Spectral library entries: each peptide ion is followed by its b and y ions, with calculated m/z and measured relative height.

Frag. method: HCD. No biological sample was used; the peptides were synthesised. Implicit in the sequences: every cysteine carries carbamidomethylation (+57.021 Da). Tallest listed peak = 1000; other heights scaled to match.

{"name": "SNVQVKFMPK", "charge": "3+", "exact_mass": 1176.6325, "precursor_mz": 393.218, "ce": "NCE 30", "mz_array": [147.113, 202.082, 244.166, 301.151, 325.688, 375.206, 439.252, 488.786, 522.274, 545.807, 650.369, 749.438, 803.441, 877.496], "intensity_array": [320, 340, 1000, 100, 80, 220, 90, 210, 310, 60, 290, 380, 20, 120], "ion": ["y1", "b2", "y2", "b3", "y5(2+)", "y3", "y7(2+)", "y8(2+)", "y4", "y9(2+)", "y5", "y6", "b7", "y7"]}

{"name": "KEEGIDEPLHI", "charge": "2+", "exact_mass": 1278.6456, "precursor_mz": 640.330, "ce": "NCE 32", "mz_array": [258.145, 269.161, 382.245, 387.187, 444.209, 449.711, 479.298, 557.293, 574.783, 608.340, 672.320, 723.367, 801.362, 836.451, 893.473, 898.415, 1011.499, 1022.515, 1151.558], "intensity_array": [100, 1000, 50, 100, 20, 20, 340, 90, 300, 100, 150, 140, 190, 30, 150, 30, 460, 190, 130], "ion": ["b2", "y2", "y3", "b3", "b4", "b8(2+)", "y4", "b5", "b10(2+)", "y5", "b6", "y6", "b7", "y7", "y8", "b8", "b9", "y9", "y10"]}

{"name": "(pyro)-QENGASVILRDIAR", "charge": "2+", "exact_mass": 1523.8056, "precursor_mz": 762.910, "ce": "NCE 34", "mz_array": [175.119, 241.082, 246.156, 355.125, 359.240, 412.146, 428.772, 474.267, 478.306, 483.183, 521.822, 557.341, 570.215, 585.851, 630.368, 642.873, 669.284, 743.452, 782.368, 856.536, 955.605, 1042.637, 1051.553, 1166.580, 1279.664, 1350.701], "intensity_array": [640, 40, 80, 240, 1000, 810, 40, 180, 60, 310, 60, 50, 110, 110, 30, 250, 20, 30, 40, 30, 20, 20, 60, 610, 70, 190], "ion": ["y1", "b2", "y2", "b3", "y3", "b4", "y7(2+)", "y4", "y8(2+)", "b5", "y9(2+)", "y10(2+)", "b6", "y11(2+)", "y5", "y12(2+)", "b7", "y6", "b8", "y7", "y8", "y9", "b10", "b11", "b12", "b13"]}

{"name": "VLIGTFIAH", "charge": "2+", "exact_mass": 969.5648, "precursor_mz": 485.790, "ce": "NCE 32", "mz_array": [156.077, 213.160, 227.114, 340.198, 487.266, 588.314, 645.336, 758.420, 871.504], "intensity_array": [570, 1000, 720, 170, 150, 160, 800, 850, 110], "ion": ["y1", "b2", "y2", "y3", "y4", "y5", "y6", "y7", "y8"]}

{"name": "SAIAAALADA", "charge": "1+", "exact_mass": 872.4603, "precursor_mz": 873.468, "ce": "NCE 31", "mz_array": [159.076, 205.082, 272.160, 276.119, 343.198, 389.203, 414.235, 460.240, 485.272, 598.356, 669.393], "intensity_array": [30, 40, 270, 70, 350, 20, 640, 20, 1000, 230, 50], "ion": ["b2", "y2", "b3", "y3", "b4", "y4", "b5", "y5", "b6", "b7", "b8"]}

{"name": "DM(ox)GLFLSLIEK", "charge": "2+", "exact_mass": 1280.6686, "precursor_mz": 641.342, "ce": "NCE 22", "mz_array": [147.113, 263.070, 276.155, 320.091, 389.239, 433.175, 502.324, 580.244, 583.828, 589.356, 693.328, 702.440, 780.360, 849.508, 893.444, 962.592, 1006.528, 1019.614, 1135.570], "intensity_array": [120, 390, 180, 240, 270, 420, 130, 170, 60, 380, 150, 360, 70, 940, 150, 110, 100, 1000, 80], "ion": ["y1", "b2", "y2", "b3", "y3", "b4", "y4", "b5", "y10(2+)", "y5", "b6", "y6", "b7", "y7", "b8", "y8", "b9", "y9", "b10"]}

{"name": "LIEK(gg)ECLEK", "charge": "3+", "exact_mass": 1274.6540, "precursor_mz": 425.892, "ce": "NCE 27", "mz_array": [147.113, 227.175, 275.139, 276.155, 299.682, 356.218, 364.203, 389.239, 444.218, 460.729, 525.250, 549.270, 581.792, 598.356, 678.313, 887.429, 920.451, 1049.493], "intensity_array": [610, 660, 20, 420, 30, 40, 30, 350, 40, 300, 640, 730, 880, 20, 1000, 60, 390, 210], "ion": ["y1", "b2", "y4(2+)", "y2", "b4(2+)", "b3", "b5(2+)", "y3", "b6(2+)", "y6(2+)", "y7(2+)", "y4", "y8(2+)", "b4", "y5", "b6", "y6", "y7"]}

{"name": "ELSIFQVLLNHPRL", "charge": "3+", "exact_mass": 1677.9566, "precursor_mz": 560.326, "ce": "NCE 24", "mz_array": [243.134, 330.166, 375.224, 385.256, 431.767, 481.301, 522.315, 545.330, 618.864, 636.358, 675.406, 718.922, 749.442, 862.526, 961.594], "intensity_array": [70, 20, 30, 50, 50, 90, 20, 200, 1000, 30, 110, 400, 20, 30, 20], "ion": ["b2", "b3", "y6(2+)", "y3", "y7(2+)", "y8(2+)", "y4", "y9(2+)", "y10(2+)", "y5", "y11(2+)", "y12(2+)", "y6", "y7", "y8"]}

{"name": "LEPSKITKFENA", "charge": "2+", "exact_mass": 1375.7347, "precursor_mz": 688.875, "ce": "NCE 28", "mz_array": [204.098, 243.134, 333.140, 475.769, 480.209, 519.285, 567.811, 587.329, 608.304, 632.333, 644.351, 668.398, 709.352, 822.436, 950.531, 1037.563, 1134.615, 1173.651], "intensity_array": [30, 130, 10, 20, 10, 30, 1000, 10, 30, 40, 20, 20, 50, 50, 20, 20, 130, 10], "ion": ["y2", "b2", "y3", "y8(2+)", "y4", "y9(2+)", "y10(2+)", "b10(2+)", "y5", "y11(2+)", "b11(2+)", "b6", "y6", "y7", "y8", "y9", "y10", "b10"]}

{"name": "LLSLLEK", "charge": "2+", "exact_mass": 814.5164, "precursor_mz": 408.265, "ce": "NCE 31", "mz_array": [147.113, 227.175, 276.155, 314.207, 389.239, 427.292, 502.324, 589.356, 702.440], "intensity_array": [130, 180, 290, 240, 280, 20, 90, 1000, 380], "ion": ["y1", "b2", "y2", "b3", "y3", "b4", "y4", "y5", "y6"]}